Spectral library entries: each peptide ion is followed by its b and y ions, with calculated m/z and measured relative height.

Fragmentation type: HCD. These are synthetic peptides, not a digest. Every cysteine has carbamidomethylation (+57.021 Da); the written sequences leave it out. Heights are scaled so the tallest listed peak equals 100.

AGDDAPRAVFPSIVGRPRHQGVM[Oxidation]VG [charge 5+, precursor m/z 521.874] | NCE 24
[129.0659,68] = b_2
[175.1077,100] = y_2
[244.0928,35] = b_3
[322.1431,10] = y_3
[359.1198,21] = b_4
[427.2118,35] = b_9++
[474.5980,33] = y_13+++
[500.7460,43] = b_10++
[503.6087,19] = y_14+++
[535.9596,62] = y_15+++
[549.2723,7] = b_11++
[576.8064,51] = y_10++
[605.3171,16] = y_11++
[654.8513,33] = y_12++
[667.3573,11] = b_19+++
[711.3934,40] = y_13++
[726.0688,10] = y_20+++
[754.9094,26] = y_14++
[762.0734,11] = b_22+++
[788.0902,91] = y_22+++
[803.4357,44] = y_15++
[805.4259,9] = b_16++
[811.0853,17] = b_23+++
[853.4163,35] = b_9
[1000.4847,29] = b_10

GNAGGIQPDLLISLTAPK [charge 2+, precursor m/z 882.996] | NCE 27
[147.1128,1] = y_1
[172.0717,3] = b_2
[243.1088,3] = b_3
[244.1656,8] = y_2
[300.1302,4] = b_4
[315.2027,3] = y_3
[357.1517,6] = b_5
[416.2504,4] = y_4
[470.2358,12] = b_6
[529.3344,2] = y_5
[584.3528,2] = y_11++
[598.2944,11] = b_7
[616.3665,11] = y_6
[648.3821,4] = y_12++
[695.3471,1] = b_8
[729.4505,6] = y_7
[797.4642,3] = y_16++
[842.5346,6] = y_8
[923.4581,1] = b_10
[955.6187,4] = y_9
[1036.5422,1] = b_11
[1070.6456,3] = y_10
[1167.6984,100] = y_11
[1295.7570,37] = y_12
[1408.8409,4] = y_13
[1465.8624,5] = y_14
[1522.8839,3] = y_15

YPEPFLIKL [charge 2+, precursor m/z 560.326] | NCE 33
[132.1019,12] = y_1
[260.1969,67] = y_2
[261.1234,33] = b_2
[365.7467,15] = y_6++
[373.2809,13] = y_3
[390.1660,24] = b_3
[478.7944,40] = y_8++
[486.3650,8] = y_4
[633.4334,6] = y_5
[634.2871,6] = b_5
[730.4861,100] = y_6
[747.3712,20] = b_6
[859.5287,20] = y_7
[860.4553,15] = b_7
[956.5815,28] = y_8